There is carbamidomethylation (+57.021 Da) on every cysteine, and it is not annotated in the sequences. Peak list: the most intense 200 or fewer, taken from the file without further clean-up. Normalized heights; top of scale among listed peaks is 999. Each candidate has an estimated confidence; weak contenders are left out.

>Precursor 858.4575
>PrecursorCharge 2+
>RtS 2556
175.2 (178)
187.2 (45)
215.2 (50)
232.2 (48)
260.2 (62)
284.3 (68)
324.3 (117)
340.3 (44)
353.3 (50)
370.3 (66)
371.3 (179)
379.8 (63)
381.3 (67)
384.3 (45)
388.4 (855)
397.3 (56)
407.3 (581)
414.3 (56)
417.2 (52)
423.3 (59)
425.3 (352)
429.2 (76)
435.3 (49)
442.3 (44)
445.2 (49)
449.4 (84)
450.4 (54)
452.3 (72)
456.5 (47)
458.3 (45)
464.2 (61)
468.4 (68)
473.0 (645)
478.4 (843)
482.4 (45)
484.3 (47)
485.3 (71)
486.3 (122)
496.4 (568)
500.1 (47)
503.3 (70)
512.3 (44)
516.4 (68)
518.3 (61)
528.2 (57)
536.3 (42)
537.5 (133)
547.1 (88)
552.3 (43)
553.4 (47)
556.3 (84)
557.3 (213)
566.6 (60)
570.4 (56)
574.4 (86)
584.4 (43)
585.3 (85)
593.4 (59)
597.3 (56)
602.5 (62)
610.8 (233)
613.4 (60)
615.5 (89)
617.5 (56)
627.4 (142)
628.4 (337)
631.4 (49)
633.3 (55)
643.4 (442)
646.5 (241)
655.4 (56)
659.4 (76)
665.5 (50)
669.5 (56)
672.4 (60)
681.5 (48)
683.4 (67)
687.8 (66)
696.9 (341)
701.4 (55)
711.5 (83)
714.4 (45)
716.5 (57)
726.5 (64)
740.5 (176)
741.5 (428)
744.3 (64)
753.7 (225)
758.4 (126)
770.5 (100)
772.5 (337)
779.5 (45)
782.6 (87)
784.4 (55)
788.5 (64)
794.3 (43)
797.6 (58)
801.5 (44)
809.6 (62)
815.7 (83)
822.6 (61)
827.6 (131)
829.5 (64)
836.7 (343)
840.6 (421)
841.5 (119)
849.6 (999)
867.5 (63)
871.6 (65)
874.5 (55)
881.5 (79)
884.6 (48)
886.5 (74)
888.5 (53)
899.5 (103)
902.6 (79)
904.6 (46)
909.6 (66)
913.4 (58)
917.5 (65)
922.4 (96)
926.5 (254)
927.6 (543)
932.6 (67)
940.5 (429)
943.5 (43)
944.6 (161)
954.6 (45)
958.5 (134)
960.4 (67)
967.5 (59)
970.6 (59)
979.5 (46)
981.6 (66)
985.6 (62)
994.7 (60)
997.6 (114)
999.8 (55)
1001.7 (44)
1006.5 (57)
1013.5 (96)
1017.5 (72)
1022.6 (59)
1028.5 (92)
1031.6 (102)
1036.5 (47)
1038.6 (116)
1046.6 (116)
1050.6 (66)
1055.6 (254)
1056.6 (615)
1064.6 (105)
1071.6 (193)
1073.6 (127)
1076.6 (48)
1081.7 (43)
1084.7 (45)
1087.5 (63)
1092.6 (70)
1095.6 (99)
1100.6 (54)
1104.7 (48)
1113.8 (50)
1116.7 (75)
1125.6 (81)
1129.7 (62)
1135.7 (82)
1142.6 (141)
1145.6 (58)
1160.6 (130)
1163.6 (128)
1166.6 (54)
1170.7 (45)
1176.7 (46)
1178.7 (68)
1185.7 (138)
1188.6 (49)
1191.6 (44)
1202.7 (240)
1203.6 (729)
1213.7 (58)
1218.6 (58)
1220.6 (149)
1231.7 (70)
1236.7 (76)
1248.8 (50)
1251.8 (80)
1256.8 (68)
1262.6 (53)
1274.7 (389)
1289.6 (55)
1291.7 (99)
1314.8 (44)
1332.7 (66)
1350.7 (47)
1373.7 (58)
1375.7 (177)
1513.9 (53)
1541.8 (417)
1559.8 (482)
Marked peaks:
  175.2 y1 +R
  388.4 y3 +GR
  503.3 y4 +D
  574.4 y5 +A
  758.4 y7 +LA
  944.6 y9 +SV
  473.0 y9++
  1073.6 y10 +E
  537.5 y10++
  1220.6 y11 +F
  610.8 y11++
  1291.7 y12 +A
  646.5 y12++
  696.9 y13++ +T
  753.7 y14++ +L
  324.3 b3 +(-17.03)-QVL
  425.3 b4 +T
  496.4 b5 +A
  643.4 b6 +F
  772.5 b7 +E
  958.5 b9 +SV
  1071.6 b10 +L
  1142.6 b11 +A
  1213.7 b12 +A
  1541.8 b15 +DGR
  370.3 y3-H2O
  371.3 y3-NH3
  485.3 y4-H2O
  486.3 y4-NH3
  556.3 y5-H2O
  557.3 y5-NH3
  627.4 y6-H2O
  628.4 y6-NH3
  740.5 y7-H2O
  741.5 y7-NH3
  840.6 y8-NH3
  927.6 y9-NH3
  1056.6 y10-NH3
  1202.7 y11-H2O
  1274.7 y12-NH3
  1375.7 y13-NH3
  407.3 b4-H2O
  478.4 b5-H2O
  940.5 b9-H2O
  1125.6 b11-NH3
  397.3 a4
  468.4 a5
  849.6 prec-H2O++
Call: (-17.03)-QVLTAFESVLAADGRR
Reliability: very high
Also possible: n/a
Modified residues: cyclisation to pyroglutamate on the N-terminus | Molecular formula: C75H122N22O24 | Theoretical neutral mass: 1714.9002 Da | Cleavages seen: 12 of 15 | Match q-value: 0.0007 | Precursor neutral mass: 1714.900 Da | Stretches of unproven order: Q1-V2, S8-V9, G14-R15

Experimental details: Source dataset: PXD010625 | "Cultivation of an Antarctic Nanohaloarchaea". Experimental condition: run type: fraction series; organism: Candidatus Nanohaloarchaeum antarcticus with Halorubrum lacusprofundi (enrichment co-culture); material: cells (whole cell protein extract); extract: SDS-PAGE gel slice, in-gel trypsin digest; fraction: gel slice below 52 kDa. Proteins were proteolysed with trypsin. Spectrometer: Orbitrap Fusion Lumos. Fragment tolerance: 0.5 m/z.